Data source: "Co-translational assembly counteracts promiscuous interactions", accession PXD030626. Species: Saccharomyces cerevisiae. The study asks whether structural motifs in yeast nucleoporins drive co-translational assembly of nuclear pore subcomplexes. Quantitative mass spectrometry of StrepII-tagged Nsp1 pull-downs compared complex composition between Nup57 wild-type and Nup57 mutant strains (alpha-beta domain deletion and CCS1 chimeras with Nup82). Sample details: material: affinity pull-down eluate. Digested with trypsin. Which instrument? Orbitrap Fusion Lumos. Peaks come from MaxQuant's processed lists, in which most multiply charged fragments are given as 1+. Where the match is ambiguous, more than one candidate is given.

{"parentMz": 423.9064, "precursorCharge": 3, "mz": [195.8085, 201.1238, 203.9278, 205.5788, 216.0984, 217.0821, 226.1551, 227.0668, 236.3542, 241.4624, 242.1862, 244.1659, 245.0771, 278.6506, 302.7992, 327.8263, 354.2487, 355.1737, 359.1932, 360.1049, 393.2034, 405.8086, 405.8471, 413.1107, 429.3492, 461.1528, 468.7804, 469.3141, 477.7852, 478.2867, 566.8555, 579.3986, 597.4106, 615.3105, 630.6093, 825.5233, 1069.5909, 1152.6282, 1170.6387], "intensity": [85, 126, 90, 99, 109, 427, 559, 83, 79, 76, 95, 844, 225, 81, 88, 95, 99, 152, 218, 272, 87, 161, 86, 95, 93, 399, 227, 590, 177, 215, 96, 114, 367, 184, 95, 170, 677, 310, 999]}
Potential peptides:
1. VTDEDIKPKPK, probability 0.99
Calculated mass: 1268.6976 Da | Precursor error: -0.2 ppm | From protein: Transcription initiation factor TFIID subunit 7 (TAF7, Q05021) | Protein positions: 34-44 | Order not fixed by the main ion series: D5-I6, P8-K9, P10-K11
Annotation: 244.1659 -> y2, 469.3141 -> y4, 597.4106 -> y5, 825.5233 -> y7, 477.7852 -> y8²⁺, 1069.5909 -> y9, 1170.6387 -> y10, 201.1238 -> b2, 226.1551 -> y2-H2O, 354.2487 -> y3-H2O, 468.7804 -> y8-H2O²⁺, 1152.6282 -> y10-H2O, 217.0821 -> int. TD, 227.0668 -> int. DE-H2O, 242.1862 -> int. IK, 245.0771 -> int. DE, 360.1049 -> int. DED, 461.1528 -> int. TDED